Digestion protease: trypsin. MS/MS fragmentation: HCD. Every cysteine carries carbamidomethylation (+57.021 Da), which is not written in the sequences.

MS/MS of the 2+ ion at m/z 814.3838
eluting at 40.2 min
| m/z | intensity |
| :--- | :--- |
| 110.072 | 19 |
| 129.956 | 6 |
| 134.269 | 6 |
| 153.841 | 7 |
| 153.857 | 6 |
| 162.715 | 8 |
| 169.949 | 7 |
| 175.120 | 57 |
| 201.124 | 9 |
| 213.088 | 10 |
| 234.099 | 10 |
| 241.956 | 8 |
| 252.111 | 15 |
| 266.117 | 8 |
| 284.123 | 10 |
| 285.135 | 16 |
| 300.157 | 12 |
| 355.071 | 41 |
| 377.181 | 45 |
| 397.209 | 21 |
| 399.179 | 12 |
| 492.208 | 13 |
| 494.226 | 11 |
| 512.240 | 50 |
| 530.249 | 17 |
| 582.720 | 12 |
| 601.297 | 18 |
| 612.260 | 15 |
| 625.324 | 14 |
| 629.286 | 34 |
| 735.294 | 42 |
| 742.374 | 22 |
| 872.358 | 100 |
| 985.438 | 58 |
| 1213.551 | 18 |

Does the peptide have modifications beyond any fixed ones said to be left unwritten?
The answer is yes: deamidation on N11.

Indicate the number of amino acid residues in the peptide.
Residue count: 14.

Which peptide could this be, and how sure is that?
#1 ETALDILHNEN[+0.9840]SDR (prob. 99%)

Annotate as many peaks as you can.
110.072: imm(H), 175.120: y1, 213.088: b2-H2O, 252.111: internal HN, 284.123: b3-H2O, 300.157: internal ALD, 377.181: y3, 397.209: b4-H2O, 492.208: y4, 512.240: b5-H2O, 530.249: b5, 625.324: b6-H2O, 735.294: y6, 872.358: y7, 985.438: y8, 1213.551: y10

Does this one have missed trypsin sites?
No missed cleavages.

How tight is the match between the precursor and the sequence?
Calculated m/z: 814.3815; error: +2.8 ppm.

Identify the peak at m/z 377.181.
The ion at m/z 377.181 is y3, corresponding to the last 3 residues (SDR), charge 1+.